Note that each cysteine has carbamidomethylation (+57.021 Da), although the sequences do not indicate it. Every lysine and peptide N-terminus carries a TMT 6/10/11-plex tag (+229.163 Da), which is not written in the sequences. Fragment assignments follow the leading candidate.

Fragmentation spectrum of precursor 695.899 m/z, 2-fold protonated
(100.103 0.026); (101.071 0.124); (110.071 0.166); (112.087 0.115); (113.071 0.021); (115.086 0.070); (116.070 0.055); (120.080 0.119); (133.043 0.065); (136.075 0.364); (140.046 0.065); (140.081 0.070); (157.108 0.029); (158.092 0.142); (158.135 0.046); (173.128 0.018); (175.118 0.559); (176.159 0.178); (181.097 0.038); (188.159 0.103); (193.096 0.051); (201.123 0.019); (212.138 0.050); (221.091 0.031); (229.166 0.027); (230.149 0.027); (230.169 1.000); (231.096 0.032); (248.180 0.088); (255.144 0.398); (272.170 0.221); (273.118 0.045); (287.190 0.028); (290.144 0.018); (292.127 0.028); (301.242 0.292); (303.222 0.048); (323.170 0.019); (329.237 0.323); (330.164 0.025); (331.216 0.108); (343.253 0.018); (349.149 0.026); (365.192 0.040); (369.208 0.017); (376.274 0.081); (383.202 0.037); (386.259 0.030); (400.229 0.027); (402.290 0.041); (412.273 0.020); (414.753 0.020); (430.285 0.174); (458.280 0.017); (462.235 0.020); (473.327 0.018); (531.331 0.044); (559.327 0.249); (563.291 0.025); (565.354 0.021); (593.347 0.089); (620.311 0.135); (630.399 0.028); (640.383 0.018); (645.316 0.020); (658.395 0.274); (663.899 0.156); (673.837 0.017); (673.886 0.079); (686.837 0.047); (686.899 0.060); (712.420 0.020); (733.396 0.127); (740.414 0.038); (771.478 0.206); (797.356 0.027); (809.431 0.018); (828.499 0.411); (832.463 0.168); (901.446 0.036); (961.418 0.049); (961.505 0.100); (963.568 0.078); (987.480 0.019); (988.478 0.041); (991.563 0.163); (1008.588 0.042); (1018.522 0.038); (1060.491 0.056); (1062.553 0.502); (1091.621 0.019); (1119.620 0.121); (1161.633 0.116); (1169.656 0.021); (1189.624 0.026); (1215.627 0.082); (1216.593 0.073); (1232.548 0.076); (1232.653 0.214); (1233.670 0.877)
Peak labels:
175.118  y1 +R
272.170  y2 +P
400.229  y3 +Q
563.291  y4 +Y
620.311  y5 +G
733.396  y6 +L
832.463  y7 +V
961.505  y8 +E
1062.553  y9 +T
329.237  b1 +V
430.285  b2 +T
559.327  b3 +E
658.395  b4 +V
771.478  b5 +L
828.499  b6 +G
991.563  b7 +Y
1119.620  b8 +Q
157.108  y1-H2O
158.092  y1-NH3
255.144  y2-NH3
383.202  y3-NH3
412.273  b2-H2O
640.383  b4-H2O
301.242  a1
402.290  a2
531.331  a3
630.399  a4
963.568  a7
1091.621  a8
193.096  internal-GY-CO
221.091  internal-GY
231.096  internal-TE
292.127  internal-YQ
330.164  internal-TEV
349.149  internal-GYQ
462.235  internal-LGYQ
101.071  immonium Q
112.087  immonium R-NH3
136.075  immonium Y
230.169  whole tag
Candidates:
  VTEVLGYQPR	99%
Modified residues: only the fixed ones | Theoretical neutral mass: 1389.7819 Da | Share of listed intensity explained: 62% | Bonds covered: 9 of 9 | From protein: Aryl hydrocarbon receptor nuclear translocator (NEMVEDRAFT_v1g116698, A7SFT2) | Taxon: Nematostella vectensis | Precursor neutral mass: 1389.783 Da | Order taken from the database: none

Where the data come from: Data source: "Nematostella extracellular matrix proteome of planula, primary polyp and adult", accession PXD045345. The sample under study is from Nematostella vectensis. Digestion enzyme: trypsin. Note that the instrument was Q Exactive.